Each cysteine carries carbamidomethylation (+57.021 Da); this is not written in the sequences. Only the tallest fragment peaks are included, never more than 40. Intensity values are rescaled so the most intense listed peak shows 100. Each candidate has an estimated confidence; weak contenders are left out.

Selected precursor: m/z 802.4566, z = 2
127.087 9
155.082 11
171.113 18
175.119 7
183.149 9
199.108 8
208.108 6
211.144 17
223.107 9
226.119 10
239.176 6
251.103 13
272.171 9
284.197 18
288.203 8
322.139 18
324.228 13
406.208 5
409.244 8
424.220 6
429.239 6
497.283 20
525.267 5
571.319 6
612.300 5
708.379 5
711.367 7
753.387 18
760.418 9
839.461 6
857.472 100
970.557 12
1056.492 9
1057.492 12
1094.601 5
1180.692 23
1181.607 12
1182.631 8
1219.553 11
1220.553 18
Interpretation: GPAPTPLLPPSATASVK
Estimated probability: 90%
Modifications: none
Formula: C73H122N18O22
Share of listed intensity explained: 55%
Source protein: KH domain-containing, RNA-binding, signal transduction-associated protein 1 (KHDRBS1, Q07666)
Protein's organism: Homo sapiens
Measured neutral mass: 1602.899 Da
Order taken from the database: G1-P2, P4-T5, P6-L7, P10-K17
Interpreted peaks: 760.418 y8, 857.472 y9, 429.239 y9++, 970.557 y10, 1180.692 y12, 155.082 b2, 226.119 b3, 424.220 b5, 839.461 y9-H2O, 208.108 b3-H2O, 406.208 b5-H2O, 127.087 a2, 171.113 internal-PT-CO, 183.149 internal-PL-CO, 199.108 internal-PT, 211.144 internal-PL, 324.228 internal-PLL, 409.244 internal-PTPL, 525.267 internal-PPSATA
Likely interfering peptide: SYAVSSSVLHGIEPR, charge 2, m/z 801.42; its peaks: 175.119 y1, 251.103 b2, 272.171 y2, 322.139 b3, 571.319 y5, 708.379 y6, 1094.601 y10

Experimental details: Sample source (organism): Homo sapiens. The sample: clinical group: histologically normal; time: adult; material: retina; extract: basic reversed-phase peptide fractionation; method: basic reversed-phase fractionation, LTQ Orbitrap Elite; fraction: 12. Fragmentation type: HCD.